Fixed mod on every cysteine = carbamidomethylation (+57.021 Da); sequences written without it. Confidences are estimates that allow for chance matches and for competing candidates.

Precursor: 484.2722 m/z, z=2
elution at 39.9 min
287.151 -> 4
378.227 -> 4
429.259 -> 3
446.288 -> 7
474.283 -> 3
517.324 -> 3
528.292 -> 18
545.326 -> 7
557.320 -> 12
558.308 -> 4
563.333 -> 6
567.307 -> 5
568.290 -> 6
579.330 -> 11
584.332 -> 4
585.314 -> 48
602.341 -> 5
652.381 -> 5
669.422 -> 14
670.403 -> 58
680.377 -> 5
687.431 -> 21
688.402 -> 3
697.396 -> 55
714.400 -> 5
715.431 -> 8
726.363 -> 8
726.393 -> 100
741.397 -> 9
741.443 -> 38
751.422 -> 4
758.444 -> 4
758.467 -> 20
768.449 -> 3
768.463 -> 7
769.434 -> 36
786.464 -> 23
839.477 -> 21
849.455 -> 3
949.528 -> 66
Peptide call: QIFRGLAY
Est. probability: 99%
PTMs: none | Mass error: +1.2 ppm | Share of listed intensity explained: 50% | Backbone bonds with an ion: 7 of 7 | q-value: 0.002 | Measured neutral mass: 966.530 Da
Peak annotations:
int(IFRG): 474.283
a4: 517.324
b4-NH3: 528.292
b4: 545.326
y5: 579.330
b5-H2O: 584.332
b5-NH3: 585.314
b5: 602.341
a6: 687.431
b6: 715.431
y6: 726.393
a7: 758.467
b7-H2O: 768.449
b7-NH3: 769.434
b7: 786.464
y7: 839.477

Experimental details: The material is from Arabidopsis thaliana. The digest was prepared with chymotrypsin.